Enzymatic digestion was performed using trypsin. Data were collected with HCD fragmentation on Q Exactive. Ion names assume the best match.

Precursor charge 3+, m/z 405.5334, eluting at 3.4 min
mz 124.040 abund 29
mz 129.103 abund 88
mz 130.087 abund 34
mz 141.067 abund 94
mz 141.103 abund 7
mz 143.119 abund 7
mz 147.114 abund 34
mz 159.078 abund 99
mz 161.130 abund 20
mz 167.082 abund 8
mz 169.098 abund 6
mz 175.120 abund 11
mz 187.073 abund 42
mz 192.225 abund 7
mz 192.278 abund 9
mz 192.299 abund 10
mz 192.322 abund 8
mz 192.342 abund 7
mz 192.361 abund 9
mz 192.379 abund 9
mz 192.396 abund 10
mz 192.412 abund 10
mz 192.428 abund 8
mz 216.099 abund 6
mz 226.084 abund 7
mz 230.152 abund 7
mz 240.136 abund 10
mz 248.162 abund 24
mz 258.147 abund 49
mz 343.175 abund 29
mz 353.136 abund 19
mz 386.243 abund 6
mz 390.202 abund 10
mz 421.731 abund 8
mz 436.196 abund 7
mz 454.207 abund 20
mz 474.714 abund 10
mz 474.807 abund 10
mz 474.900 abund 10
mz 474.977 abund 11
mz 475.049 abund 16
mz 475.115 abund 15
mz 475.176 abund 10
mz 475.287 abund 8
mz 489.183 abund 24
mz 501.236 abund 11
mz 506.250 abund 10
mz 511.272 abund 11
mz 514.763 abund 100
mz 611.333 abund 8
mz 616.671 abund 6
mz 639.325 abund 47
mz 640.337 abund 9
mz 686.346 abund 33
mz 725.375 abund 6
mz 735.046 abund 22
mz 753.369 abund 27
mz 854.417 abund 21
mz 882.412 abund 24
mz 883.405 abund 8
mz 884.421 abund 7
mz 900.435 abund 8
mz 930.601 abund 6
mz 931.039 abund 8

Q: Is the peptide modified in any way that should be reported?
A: No, nothing to report.

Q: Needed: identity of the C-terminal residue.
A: Lysine [K].

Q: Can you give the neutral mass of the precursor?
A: The neutral mass is 1213.578 Da, from (m/z − 1.00728) × 3.

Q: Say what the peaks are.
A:
y1	147.114
y3	390.202
y6	686.346
y7²⁺	421.731
y9²⁺	514.763
b2	187.073
y1-H2O	129.103
y1-NH3	130.087
y2-H2O	258.147
y4-NH3	501.236
y9-NH3²⁺	506.250
b3-H2O	226.084
a2	159.078
a3	216.099
int. GER	343.175

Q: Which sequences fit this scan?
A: GEGERPAQNEK (prob. 0.99)

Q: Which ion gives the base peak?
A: m/z 514.763 = y9²⁺; the last 9 residues (GERPAQNEK), charge 2+.

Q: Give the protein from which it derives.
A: Heterogeneous nuclear ribonucleoprotein M (HNRNPM, P52272), residues 38 to 48.

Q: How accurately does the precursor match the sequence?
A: The expected m/z is 405.5302, making the error +7.9 ppm.

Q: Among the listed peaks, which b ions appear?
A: b2.